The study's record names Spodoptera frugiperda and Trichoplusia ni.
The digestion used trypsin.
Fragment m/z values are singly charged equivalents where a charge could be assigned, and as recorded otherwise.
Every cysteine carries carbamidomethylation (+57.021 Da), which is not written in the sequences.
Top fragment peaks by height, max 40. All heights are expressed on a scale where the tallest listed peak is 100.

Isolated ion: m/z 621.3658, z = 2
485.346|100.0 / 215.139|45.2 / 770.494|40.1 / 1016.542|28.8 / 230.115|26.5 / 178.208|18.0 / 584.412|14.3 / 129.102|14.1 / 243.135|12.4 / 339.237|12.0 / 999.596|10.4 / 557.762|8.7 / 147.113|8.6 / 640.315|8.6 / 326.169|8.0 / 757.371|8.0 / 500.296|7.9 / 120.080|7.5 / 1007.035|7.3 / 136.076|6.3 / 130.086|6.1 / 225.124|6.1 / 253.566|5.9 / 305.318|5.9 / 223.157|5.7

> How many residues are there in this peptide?
Number of residues: 10.

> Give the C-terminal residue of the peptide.
Lysine (K)

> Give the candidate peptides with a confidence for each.
- ELTQWVPLKK (0.99)

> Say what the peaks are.
485.346 y(4); 215.139 a(2); 770.494 y(6); 230.115 int. TQ; 584.412 y(5); 129.102 y(1)-H2O; 243.135 b(2); 339.237 int. PLK; 999.596 y(8); 147.113 y(1); 640.315 b(5)-H2O; 326.169 b(3)-H2O; 500.296 y(8) 2+; 130.086 y(1)-NH3; 225.124 b(2)-H2O